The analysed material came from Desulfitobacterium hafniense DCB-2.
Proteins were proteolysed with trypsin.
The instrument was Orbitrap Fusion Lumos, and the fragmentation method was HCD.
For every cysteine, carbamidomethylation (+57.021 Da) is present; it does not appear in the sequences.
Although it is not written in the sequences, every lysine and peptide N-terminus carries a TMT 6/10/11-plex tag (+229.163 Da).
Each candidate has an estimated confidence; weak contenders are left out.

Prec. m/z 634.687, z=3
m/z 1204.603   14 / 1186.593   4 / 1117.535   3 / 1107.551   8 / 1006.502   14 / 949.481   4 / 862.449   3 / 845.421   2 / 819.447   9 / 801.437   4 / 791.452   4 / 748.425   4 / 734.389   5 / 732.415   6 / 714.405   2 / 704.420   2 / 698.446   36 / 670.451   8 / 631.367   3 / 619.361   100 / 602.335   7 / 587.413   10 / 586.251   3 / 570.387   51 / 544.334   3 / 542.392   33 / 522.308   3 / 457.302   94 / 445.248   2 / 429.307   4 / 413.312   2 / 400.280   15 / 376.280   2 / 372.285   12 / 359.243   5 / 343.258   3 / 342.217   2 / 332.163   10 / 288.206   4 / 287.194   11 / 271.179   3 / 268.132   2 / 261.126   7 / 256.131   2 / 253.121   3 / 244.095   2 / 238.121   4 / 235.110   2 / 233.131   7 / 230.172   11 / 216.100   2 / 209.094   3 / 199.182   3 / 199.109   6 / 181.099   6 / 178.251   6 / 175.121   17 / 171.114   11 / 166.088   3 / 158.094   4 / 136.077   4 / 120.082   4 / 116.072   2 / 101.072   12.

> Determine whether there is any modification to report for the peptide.
No modifications to list.

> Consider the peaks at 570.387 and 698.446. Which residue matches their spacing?
They sit 128.059 apart, and that matches glutamine (Q) (residue mass 128.059).

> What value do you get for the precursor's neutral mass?
Take the m/z, subtract 1.00728, multiply what remains by 3, and you get 1901.039 Da.

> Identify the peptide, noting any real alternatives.
GIGIQPTGSQDPYALR
Reliability: firm

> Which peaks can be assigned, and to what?
175.121 -> y1, 288.206 -> y2, 359.243 -> y3, 522.308 -> y4, 619.361 -> y5, 734.389 -> y6, 862.449 -> y7, 949.481 -> y8, 1006.502 -> y9, 1107.551 -> y10, 1204.603 -> y11, 287.194 -> b1, 400.280 -> b2, 457.302 -> b3, 570.387 -> b4, 698.446 -> b5, 158.094 -> y1-NH3, 271.179 -> y2-NH3, 342.217 -> y3-NH3, 602.335 -> y5-NH3, 845.421 -> y7-NH3, 1186.593 -> y11-H2O, 372.285 -> a2, 429.307 -> a3, 542.392 -> a4, 670.451 -> a5, 171.114 -> int. IG, 181.099 -> int. PT-H2O, 199.109 -> int. PT, 216.100 -> int. SQ, 233.131 -> int. PY-CO, 235.110 -> int. YA, 238.121 -> int. PTG-H2O, 244.095 -> int. QD, 256.131 -> int. PTG, 261.126 -> int. PY, 332.163 -> int. PYA, 445.248 -> int. PYAL, 586.251 -> int. PTGSQD, 101.072 -> immonium Q, 136.077 -> immonium Y, 230.172 -> cleaved tag

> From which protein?
Glycine--tRNA ligase beta subunit (glyS, B8FUJ0), residues 466 to 481.

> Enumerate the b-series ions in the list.
b1, b2, b3, b4 and b5.

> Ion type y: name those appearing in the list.
y1, y2, y3, y4, y5, y6, y7, y8, y9, y10 and y11.